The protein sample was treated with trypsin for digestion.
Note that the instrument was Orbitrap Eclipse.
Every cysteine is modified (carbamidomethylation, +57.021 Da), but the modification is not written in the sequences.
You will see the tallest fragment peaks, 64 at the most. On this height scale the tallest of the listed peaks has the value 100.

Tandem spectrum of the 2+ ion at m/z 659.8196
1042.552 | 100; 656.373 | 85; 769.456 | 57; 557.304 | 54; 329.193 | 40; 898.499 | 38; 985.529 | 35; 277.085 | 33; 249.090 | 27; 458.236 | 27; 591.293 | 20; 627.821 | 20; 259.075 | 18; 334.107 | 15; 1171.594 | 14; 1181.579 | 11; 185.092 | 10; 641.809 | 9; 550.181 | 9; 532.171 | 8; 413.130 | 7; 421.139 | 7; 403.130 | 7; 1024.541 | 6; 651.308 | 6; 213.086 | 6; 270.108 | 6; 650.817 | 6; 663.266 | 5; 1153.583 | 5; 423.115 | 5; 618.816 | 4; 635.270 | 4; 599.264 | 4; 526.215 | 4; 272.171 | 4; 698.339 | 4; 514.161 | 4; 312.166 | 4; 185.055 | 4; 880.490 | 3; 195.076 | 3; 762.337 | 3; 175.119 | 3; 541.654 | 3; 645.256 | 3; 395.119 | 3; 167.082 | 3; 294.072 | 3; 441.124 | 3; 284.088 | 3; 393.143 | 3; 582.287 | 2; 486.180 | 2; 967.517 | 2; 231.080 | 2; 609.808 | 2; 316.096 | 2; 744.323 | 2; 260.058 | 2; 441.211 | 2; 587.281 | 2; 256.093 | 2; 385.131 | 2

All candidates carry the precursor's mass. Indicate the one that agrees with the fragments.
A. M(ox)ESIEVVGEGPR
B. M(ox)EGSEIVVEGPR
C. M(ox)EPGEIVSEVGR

Result: B, M(ox)EGSEIVVEGPR. Matching b and y ions: 7 for A, 17 for B and 4 for C.

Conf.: 0.99
Assignments:
175.119	y1
272.171	y2
329.193	y3
458.236	y4
557.304	y5
656.373	y6
769.456	y7
898.499	y8
985.529	y9
1042.552	y10
1171.594	y11
277.085	b2
334.107	b3
421.139	b4
550.181	b5
663.266	b6
762.337	b7
312.166	y3-NH3
441.211	y4-NH3
880.490	y8-H2O
967.517	y9-H2O
1024.541	y10-H2O
1153.583	y11-H2O
213.086	b2-CH4SO
259.075	b2-H2O
270.108	b3-CH4SO
316.096	b3-H2O
403.130	b4-H2O
486.180	b5-CH4SO
532.171	b5-H2O
599.264	b6-CH4SO
645.256	b6-H2O
698.339	b7-CH4SO
744.323	b7-H2O
249.090	a2
393.143	a4
635.270	a6
627.821	p-CH4SO^2+
650.817	p-H2O^2+
651.308	p-NH3^2+